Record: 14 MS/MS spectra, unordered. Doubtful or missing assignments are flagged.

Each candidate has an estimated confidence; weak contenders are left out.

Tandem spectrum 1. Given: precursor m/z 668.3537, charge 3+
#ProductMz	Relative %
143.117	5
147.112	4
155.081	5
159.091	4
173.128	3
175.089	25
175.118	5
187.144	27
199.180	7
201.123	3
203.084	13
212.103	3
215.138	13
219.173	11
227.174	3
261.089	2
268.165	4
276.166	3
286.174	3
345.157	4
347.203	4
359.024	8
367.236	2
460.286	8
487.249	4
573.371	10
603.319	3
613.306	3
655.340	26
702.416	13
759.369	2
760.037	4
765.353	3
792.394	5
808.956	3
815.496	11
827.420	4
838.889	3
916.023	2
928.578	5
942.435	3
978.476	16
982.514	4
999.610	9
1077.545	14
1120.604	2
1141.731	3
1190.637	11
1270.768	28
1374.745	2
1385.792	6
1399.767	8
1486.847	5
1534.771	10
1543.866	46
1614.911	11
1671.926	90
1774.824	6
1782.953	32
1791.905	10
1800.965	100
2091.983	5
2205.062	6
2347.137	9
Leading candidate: AMEGAGTDEK(me)ALIEILATR
Certainty: good, 85%
Next best: anything else, speculative, 15%
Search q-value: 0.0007
Identified fragments:
  175.09 a2
  175.12 y1
  199.18 internal LI-CO
  203.08 b2
  227.17 internal LI
  261.09 internal ME
  268.17 internal LAT-H2O
  276.17 y2
  286.17 internal LAT
  347.20 y3
  460.29 y4
  573.37 y5
  702.42 y6
  815.50 y7
  928.58 y8
  999.61 y9
  1141.73 y10
  1270.77 y11
  1385.79 y12
  1486.85 y13
  1543.87 y14
  1614.91 y15
  1671.93 y16
  1782.95 y17-H2O
  1800.97 y17

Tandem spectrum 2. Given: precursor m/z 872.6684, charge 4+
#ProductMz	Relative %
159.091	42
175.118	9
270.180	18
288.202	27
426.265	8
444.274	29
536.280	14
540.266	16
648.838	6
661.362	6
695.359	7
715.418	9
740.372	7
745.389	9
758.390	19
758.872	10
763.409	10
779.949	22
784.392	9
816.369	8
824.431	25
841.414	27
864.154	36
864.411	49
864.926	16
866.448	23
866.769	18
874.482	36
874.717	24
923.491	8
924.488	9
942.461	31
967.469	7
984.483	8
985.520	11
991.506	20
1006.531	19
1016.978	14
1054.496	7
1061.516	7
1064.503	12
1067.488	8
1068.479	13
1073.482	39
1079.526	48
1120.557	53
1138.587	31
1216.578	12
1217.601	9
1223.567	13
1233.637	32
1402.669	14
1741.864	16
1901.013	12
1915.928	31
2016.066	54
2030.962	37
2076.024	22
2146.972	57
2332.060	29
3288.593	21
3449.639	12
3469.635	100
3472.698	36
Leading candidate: YPIE(me)HGIVTNWDDM(ox)EK(me)IWHHTFYNELR
Certainty: speculative, 30%
Next best: YPIE(me)HGIVTNWDDM(ox)E(me)KIWHHTFYNELR, speculative, 5%; anything else, fair, 65%
Identified fragments under the best match:
  159.09 immonium W
  175.12 y1
  270.18 internal GIV
  288.20 y2
  540.27 y8^2
  661.36 internal PIE(me)HGI
  758.39 y11^2
  824.43 b7
  841.41 y6
  923.49 b8
  924.49 b8 M+1
  942.46 y7
  967.47 y14^2
  1006.53 b9-H2O
  1061.52 y8-H2O
  1067.49 b25^3
  1073.48 y16-H2O^2
  1079.53 y8
  1120.56 b10-H2O
  1138.59 b10
  1216.58 y9
  1223.57 y18-H2O^2
  1402.67 y10
  1915.93 y14-H2O
  2030.96 y15-H2O
  2146.97 y16-NH3
  2332.06 y17-H2O

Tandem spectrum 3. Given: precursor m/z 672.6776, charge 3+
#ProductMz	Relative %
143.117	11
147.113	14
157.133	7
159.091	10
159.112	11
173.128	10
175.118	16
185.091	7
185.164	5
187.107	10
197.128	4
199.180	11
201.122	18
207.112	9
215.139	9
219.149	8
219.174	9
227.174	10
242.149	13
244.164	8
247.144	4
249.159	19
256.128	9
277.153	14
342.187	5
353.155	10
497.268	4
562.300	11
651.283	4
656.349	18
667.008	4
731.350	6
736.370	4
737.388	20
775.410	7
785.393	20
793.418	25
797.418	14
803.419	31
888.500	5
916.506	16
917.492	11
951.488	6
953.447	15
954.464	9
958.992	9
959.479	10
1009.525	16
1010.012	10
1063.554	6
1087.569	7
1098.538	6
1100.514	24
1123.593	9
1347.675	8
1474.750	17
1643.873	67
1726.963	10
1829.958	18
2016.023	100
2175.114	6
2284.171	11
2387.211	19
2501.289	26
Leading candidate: RPPSAFFLFC(cam)SE(me)YRPK
Certainty: speculative, 25%
Next best: RPPSAFFLFC(cam)SEYR(me)PK, speculative, 10%; anything else, fair, 65%
Identified fragments under the best match:
  147.11 y1
  244.16 y2
  656.35 b6
  667.01 precursor-NH3^3
  775.41 y6-H2O
  793.42 y6
  803.42 b7
  888.50 a8
  916.51 b8
  953.45 y7
  1100.51 y8

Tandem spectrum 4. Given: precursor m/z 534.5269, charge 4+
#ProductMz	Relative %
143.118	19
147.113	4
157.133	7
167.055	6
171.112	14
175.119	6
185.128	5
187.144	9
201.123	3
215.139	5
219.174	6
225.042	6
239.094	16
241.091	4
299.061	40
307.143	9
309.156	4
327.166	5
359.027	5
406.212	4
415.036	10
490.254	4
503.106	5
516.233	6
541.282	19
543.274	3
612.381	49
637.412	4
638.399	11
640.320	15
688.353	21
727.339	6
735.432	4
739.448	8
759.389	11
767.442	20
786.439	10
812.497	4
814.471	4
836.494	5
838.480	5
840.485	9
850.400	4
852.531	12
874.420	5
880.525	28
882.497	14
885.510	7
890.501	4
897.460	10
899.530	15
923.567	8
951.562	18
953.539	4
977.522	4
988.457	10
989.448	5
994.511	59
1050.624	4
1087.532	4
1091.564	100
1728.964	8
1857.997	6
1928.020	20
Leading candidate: ASLSK(me)LGDVYVNDAFGTAHR
Certainty: speculative, 30%
Next best: ASLSKLGD(me)VYVNDAFGTAHR, speculative, 5%; anything else, fair, 65%
Identified fragments under the best match:
  175.12 y1
  541.28 y5
  688.35 y6
  759.39 y7
  786.44 b8
  874.42 y8
  885.51 b9
  988.46 y9
  1087.53 y10

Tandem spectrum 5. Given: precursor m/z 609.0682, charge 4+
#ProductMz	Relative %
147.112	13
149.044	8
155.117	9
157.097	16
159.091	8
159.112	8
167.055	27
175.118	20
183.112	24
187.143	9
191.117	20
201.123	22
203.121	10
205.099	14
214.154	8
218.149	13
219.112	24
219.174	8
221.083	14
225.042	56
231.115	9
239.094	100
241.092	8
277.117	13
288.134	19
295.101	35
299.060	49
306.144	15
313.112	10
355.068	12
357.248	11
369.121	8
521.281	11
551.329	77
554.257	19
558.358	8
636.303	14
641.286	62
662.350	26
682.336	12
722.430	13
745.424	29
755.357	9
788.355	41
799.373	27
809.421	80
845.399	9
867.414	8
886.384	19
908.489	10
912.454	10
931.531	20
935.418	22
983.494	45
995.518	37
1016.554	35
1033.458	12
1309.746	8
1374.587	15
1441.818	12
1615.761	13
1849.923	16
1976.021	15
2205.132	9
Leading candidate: no peptide assigned

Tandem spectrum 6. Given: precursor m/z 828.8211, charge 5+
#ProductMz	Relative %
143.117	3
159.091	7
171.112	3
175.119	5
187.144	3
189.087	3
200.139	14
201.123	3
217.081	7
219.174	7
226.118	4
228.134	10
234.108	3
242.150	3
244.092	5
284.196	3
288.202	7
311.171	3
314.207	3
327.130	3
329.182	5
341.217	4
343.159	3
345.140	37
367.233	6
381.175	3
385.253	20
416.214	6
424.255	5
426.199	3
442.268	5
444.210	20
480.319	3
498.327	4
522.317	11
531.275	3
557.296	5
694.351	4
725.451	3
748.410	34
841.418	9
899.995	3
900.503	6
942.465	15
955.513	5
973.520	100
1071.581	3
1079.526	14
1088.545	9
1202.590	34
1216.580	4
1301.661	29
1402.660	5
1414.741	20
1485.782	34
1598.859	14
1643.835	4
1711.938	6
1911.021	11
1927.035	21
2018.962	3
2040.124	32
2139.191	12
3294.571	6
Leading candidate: (cam)-GILTLKYPIEHGIITNWDDMEKIWHHTFYNELR
Certainty: speculative, 15%
Next best: GILTLK(cam)YPIEHGIITNWDDMEKIWHHTFYNELR, speculative, 10%; GILTLKYPIEH(cam)GIITNWDDMEKIWHHTFYNELR, speculative, 10%; anything else, fair, 65%
Identified fragments under the best match:
  159.09 immonium W
  175.12 y1
  200.14 a2
  228.13 b2
  288.20 y2
  341.22 b3
  424.26 b4-H2O
  442.27 b4
  694.35 y5
  841.42 y6
  942.47 y7
  1079.53 y8
  1216.58 y9
  1402.66 y10
  1643.84 y12
  2018.96 y15
  3294.57 y26

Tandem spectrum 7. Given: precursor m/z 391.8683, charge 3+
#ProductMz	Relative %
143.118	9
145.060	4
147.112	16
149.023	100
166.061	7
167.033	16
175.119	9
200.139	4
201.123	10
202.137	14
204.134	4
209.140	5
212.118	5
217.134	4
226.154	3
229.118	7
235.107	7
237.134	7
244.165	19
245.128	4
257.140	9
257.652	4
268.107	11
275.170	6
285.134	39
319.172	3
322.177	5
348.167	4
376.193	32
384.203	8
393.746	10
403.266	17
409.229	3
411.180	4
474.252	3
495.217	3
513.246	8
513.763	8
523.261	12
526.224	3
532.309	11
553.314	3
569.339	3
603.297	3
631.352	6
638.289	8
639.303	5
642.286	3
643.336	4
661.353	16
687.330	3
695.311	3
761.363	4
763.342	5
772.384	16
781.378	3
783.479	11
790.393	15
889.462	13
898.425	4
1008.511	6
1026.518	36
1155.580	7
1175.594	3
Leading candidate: FHVEEEGK(me)GK
Certainty: fair, 70%
Next best: FHVEEEGKGK(me), speculative, 15%; anything else, speculative, 15%
Identified fragments under the best match:
  147.11 y1
  202.14 y4^2
  204.13 y2
  257.14 a2
  257.65 y5-H2O^2
  285.13 b2
  322.18 y6-H2O^2
  384.20 b3
  403.27 y4
  495.22 internal HVEE
  513.25 b4
  513.76 y9^2
  532.31 y5
  642.29 b5
  643.34 y6-H2O
  661.35 y6
  772.38 y7-H2O
  790.39 y7
  889.46 y8
  1008.51 y9-H2O
  1026.52 y9

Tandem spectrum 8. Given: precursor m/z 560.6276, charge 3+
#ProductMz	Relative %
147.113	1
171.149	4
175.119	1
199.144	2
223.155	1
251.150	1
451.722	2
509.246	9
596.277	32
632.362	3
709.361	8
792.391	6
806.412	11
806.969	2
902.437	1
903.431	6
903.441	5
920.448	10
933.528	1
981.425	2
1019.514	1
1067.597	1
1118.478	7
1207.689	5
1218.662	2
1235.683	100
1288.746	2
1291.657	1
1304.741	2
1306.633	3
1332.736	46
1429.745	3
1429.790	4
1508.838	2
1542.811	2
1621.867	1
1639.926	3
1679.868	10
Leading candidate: HLQLAVRN(deam)DEELNK
Certainty: tentative, 40%
Next best: HLQ(deam)LAVRNDEELNK, speculative, 15%; anything else, tentative, 45%
Identified fragments under the best match:
  147.11 y1
  223.16 a2
  251.15 b2
  933.53 b8
  1306.63 b11
  1542.81 y13
  1679.87 precursor

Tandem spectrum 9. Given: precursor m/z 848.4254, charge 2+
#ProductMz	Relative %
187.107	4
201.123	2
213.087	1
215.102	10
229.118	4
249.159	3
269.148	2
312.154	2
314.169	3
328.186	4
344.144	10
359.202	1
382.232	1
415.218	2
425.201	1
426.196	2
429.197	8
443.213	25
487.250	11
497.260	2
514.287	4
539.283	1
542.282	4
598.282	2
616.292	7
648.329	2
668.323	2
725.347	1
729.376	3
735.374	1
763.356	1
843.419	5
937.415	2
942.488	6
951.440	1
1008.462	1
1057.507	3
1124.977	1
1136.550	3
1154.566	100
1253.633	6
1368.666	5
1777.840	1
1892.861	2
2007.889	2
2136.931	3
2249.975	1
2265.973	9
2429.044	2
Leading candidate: not identified

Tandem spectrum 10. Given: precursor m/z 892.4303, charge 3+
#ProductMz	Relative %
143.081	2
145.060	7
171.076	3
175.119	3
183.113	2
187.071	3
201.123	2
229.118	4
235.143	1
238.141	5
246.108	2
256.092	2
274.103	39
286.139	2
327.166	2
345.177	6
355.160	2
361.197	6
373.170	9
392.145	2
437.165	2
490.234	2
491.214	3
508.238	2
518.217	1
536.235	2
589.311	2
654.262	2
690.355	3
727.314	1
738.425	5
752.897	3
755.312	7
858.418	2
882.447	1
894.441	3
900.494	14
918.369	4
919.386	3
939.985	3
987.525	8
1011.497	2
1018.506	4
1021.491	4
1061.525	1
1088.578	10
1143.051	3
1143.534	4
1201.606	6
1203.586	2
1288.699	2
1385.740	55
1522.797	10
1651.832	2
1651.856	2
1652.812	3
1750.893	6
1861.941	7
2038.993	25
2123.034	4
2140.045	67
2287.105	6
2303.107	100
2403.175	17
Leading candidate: no reliable match

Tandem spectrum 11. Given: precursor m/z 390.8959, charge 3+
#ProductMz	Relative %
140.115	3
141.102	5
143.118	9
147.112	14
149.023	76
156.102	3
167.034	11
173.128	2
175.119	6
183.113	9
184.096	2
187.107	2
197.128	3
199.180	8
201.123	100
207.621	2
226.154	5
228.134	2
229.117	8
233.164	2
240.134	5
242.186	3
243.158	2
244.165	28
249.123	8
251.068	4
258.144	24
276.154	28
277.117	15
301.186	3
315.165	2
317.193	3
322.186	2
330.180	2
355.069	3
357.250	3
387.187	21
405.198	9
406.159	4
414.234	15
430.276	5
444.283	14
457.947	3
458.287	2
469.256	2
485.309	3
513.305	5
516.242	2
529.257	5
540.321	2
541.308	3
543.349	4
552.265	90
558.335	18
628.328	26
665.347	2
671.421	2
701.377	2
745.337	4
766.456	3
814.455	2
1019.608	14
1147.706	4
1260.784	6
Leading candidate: VK(me)GDVDVSLPK
Certainty: good, 85%
Next best: anything else, speculative, 15%
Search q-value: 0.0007
Identified fragments:
  141.10 b3-H2O^2
  147.11 y1
  207.62 b4^2
  226.15 y2-H2O
  242.19 b2
  244.17 y2
  357.25 y3
  414.23 b4
  444.28 y4
  485.31 a5
  513.31 b5
  543.35 y5
  628.33 b6

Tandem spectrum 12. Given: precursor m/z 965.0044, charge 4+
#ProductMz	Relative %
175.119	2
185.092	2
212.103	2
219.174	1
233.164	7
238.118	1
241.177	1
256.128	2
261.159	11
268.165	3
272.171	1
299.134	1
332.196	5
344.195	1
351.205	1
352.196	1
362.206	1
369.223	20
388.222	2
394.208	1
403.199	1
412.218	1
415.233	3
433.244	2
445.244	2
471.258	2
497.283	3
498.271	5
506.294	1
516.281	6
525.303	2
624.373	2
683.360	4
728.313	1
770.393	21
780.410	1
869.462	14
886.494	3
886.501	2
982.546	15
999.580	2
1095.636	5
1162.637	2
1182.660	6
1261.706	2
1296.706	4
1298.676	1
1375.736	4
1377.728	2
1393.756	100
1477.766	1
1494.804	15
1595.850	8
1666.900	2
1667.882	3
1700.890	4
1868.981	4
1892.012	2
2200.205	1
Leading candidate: K(me)GSITSVQAIYVPADDLTDPAPATTFAHLDATTVLSR
Certainty: speculative, 25%
Next best: anything else, fair, 75%
Identified fragments:
  175.12 y1
  869.46 b9-NH3
  886.50 b9
  982.55 b10-NH3
  999.58 b10
  1162.64 b11
  1261.71 b12
  1700.89 y16
  1868.98 y18

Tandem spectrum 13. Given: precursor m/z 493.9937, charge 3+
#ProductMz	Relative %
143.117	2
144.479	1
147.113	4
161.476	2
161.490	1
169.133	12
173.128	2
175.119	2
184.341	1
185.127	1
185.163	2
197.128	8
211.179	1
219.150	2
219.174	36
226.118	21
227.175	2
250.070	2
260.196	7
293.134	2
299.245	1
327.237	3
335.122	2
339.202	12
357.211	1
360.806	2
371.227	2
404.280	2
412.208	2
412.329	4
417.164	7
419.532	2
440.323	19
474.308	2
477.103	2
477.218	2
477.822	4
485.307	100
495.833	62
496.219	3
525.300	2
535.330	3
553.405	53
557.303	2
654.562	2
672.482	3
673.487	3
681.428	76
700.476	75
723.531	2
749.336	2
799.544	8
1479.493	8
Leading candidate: K(me)AIIIFVPVPQLK
Certainty: good, 90%
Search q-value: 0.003
Identified fragments:
  147.11 y1
  185.13 internal AI
  197.13 b2-NH3
  226.12 internal PQ
  227.18 internal II
  260.20 y2
  299.25 a3
  327.24 b3
  339.20 internal PQL
  371.23 y3-NH3
  412.33 a4
  440.32 b4
  485.31 y4
  553.41 b5
  672.48 a6
  681.43 y6
  700.48 b6
  799.54 b7

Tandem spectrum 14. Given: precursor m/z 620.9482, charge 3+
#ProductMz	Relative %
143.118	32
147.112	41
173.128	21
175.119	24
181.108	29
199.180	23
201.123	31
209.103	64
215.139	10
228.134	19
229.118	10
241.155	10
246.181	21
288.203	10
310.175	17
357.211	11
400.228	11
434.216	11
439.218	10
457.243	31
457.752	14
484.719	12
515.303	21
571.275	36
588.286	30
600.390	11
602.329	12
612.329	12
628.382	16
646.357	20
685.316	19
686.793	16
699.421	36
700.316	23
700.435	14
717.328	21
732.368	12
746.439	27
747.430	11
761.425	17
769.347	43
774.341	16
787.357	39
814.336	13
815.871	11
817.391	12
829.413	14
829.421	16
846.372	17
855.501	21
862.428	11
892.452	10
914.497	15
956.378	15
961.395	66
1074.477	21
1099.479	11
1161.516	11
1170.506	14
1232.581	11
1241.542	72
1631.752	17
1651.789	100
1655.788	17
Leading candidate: not identified

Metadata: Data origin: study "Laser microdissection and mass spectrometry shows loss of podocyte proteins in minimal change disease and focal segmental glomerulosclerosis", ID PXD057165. Sampled organism(s): Homo sapiens. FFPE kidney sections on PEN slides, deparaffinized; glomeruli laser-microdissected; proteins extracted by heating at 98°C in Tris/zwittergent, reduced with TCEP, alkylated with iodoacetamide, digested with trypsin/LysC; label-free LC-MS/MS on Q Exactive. Cleaved with trypsin. Instrument of acquisition: Q Exactive.